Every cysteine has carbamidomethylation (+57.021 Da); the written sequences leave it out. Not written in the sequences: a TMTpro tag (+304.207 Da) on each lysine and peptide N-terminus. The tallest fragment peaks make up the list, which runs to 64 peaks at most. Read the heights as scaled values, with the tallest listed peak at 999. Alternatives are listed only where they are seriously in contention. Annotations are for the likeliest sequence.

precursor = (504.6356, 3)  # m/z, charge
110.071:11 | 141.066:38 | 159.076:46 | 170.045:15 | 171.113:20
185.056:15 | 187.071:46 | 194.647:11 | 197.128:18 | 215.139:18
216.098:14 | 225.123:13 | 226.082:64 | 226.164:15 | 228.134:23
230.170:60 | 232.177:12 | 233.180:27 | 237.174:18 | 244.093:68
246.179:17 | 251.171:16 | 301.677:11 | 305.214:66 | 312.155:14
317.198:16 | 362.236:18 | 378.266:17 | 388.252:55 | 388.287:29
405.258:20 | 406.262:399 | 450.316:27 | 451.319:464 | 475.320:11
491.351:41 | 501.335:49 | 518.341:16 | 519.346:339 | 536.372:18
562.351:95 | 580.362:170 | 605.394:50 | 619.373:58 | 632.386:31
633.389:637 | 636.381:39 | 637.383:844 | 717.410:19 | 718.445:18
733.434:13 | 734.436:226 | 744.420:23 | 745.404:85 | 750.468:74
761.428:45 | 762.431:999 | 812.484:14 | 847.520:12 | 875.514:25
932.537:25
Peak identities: 159.076 (internal-GE-CO); 171.113 (internal-LG); 187.071 (internal-GE); 216.098 (internal-NE-CO); 226.082 (internal-NE-H2O); 226.164 (y1^2+); 228.134 (internal-IN); 244.093 (internal-NE); 305.214 (tag ion); 378.266 (a1); 406.262 (b1); 451.319 (y1); 491.351 (a2); 501.335 (b2-H2O); 519.346 (b2); 562.351 (y2-H2O); 580.362 (y2); 605.394 (a3); 619.373 (y3-H2O); 633.389 (b3); 637.383 (y3); 733.434 (y4-NH3); 734.436 (a4); 744.420 (b4-H2O); 745.404 (b4-NH3); 750.468 (y4); 762.431 (b4); 847.520 (a5); 875.514 (b5); 932.537 (b6)
Best match: TINELGEK - 0.99
Molecular formula: C54[13C]14H116N12[15N]4O21 | Bonds covered: 7 of 7 | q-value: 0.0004 | Order not shown by the fragments: none

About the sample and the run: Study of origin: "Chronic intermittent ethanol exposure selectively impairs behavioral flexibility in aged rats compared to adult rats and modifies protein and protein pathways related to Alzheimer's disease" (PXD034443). Sample source (organism): Rattus norvegicus. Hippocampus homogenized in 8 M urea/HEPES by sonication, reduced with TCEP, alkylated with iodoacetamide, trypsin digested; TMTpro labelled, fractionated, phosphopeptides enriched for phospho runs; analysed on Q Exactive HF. Sample details: material: hippocampus; time: young adult (8 weeks old at start); tmt mix: ethanol gavage and water gavage rats; fraction: 23. The protease here was trypsin. Instrument | Q Exactive HF.